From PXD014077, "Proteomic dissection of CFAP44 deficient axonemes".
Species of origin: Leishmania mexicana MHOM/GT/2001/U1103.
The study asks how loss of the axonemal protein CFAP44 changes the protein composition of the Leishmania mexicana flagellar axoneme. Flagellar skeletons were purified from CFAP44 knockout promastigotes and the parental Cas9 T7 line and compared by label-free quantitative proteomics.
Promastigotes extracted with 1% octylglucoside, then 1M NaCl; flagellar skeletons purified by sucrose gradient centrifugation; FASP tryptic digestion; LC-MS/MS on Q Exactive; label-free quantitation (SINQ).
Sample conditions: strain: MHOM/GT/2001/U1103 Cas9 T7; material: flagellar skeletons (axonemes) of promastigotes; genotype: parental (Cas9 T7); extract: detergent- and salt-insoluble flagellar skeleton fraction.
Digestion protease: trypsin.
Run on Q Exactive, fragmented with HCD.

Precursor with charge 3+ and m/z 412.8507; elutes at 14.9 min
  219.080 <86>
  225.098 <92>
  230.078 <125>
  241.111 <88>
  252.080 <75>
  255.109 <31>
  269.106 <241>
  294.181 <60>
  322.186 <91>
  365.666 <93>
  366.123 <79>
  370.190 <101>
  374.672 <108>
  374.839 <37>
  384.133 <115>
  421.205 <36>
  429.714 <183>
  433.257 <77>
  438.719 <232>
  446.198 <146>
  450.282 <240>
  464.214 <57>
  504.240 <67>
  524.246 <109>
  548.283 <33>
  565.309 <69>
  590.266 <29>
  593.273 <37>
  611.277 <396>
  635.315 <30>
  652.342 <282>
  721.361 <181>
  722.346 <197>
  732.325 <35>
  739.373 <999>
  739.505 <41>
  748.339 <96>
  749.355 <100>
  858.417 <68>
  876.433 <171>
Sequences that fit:
1. GGDMHSSDRFK, confident, 99%
Mods: none
Elemental formula: C50H77N17O18S
Calculated monoisotopic mass: 1235.5353 Da
Error: -4.1 ppm
Species: Leishmania mexicana
Termini: one end was not made by the enzyme
Residues whose order the peaks leave open: F10-K11
Fragment matches: y2 294.181; y3 450.282; y4 565.309; y5 652.342; y6 739.373; y6^2+ 370.190; y7 876.433; y7^2+ 438.719; y8^2+ 504.240; y9^3+ 374.839; y10^2+ 590.266; b3 230.078; y3-17 433.257; y4-17 548.283; y5-17 635.315; y6-18 721.361; y6-17 722.346; y7-18 858.417; y7-18^2+ 429.714; internal HS 225.098; internal MH-28 241.111; internal MH 269.106; internal DMH 384.133; internal SSDR 446.198